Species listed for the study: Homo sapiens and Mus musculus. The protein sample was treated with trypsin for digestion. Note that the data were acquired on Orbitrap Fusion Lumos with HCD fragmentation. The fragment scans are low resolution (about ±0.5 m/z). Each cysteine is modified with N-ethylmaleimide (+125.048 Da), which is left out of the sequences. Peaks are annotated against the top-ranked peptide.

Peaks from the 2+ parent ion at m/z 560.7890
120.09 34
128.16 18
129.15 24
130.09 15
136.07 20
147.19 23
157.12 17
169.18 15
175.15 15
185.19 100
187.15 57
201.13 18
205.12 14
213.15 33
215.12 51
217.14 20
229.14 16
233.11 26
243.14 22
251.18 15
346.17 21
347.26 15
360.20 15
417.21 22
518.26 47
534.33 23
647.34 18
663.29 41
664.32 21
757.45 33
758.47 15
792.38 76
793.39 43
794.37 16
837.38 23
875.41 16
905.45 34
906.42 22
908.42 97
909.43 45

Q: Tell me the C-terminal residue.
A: K, that is, lysine.

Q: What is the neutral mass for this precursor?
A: 1119.563 Da, found by subtracting 1.00728 from the m/z and multiplying the difference by 2.

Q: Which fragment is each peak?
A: y1 +K at 147.19; y6 at 837.38; y7 +A at 908.42; b2 +VI at 213.15; y1-H2O at 129.15; y2-NH3 at 243.14; a2 at 185.19; imm(F) at 120.09; y7 isotope at 909.43

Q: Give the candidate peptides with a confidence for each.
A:
#1 VIACFDSLK, 95%

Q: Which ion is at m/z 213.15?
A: m/z 213.15 is b2: the first 2 residues (VI), charge 1+.

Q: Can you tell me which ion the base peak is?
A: For m/z 185.19, the assignment is a2: the first 2 residues (VI), charge 1+, minus CO.

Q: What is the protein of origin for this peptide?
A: Muscleblind-like protein 1 (MBNL1, Q9NR56, Homo sapiens), residues 50 to 58; number of other genes with the same peptide: 3.